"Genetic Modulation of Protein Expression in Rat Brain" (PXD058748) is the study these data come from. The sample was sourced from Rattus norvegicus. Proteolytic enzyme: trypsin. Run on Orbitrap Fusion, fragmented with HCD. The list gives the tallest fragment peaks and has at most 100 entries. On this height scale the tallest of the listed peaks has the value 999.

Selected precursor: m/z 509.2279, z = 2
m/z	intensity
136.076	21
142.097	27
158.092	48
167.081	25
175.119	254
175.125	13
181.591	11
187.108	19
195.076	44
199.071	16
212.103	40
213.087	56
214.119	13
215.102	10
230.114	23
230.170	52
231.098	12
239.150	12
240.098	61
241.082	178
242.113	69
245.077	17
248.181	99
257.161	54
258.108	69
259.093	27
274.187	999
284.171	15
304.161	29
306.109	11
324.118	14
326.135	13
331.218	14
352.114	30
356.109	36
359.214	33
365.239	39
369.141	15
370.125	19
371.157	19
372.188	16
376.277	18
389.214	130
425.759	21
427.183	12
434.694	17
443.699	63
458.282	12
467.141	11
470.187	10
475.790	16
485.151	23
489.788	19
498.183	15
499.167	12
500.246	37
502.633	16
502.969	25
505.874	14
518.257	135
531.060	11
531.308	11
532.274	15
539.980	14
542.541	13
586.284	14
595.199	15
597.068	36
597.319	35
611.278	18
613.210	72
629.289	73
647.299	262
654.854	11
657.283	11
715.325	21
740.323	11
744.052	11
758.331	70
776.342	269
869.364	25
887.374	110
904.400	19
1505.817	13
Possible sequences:
1) (+42.01)-AQEEEDVR (almost certain)
Calculated mass: 1016.4411 Da
Matched intensity: 70%
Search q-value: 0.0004
Source protein: Protein archease (Zbtb8os, A0ABK0LUJ7)
Location: 2-9
Observed mass: 1016.441 Da
Order not fixed by the main ion series: none
Fragment matches: 158.092 [y1-NH3], 175.119 [y1], 187.108 [int(DV-CO)], 214.119 [a2], 215.102 [int(DV)], 230.114 [int(QE-CO)], 231.098 [int(EE-CO)], 240.098 [int(QE-H2O)], 241.082 [int(EE-H2O)], 242.113 [b2], 245.077 [int(ED)], 257.161 [y2-NH3], 258.108 [int(QE)], 259.093 [int(EE)], 274.187 [y2], 371.157 [b3], 372.188 [y3-NH3], 389.214 [y3], 443.699 [y7-H2O++], 500.246 [y4-H2O], 518.257 [y4], 629.289 [y5-H2O], 647.299 [y5], 758.331 [y6-H2O], 776.342 [y6], 887.374 [y7-NH3], 904.400 [y7]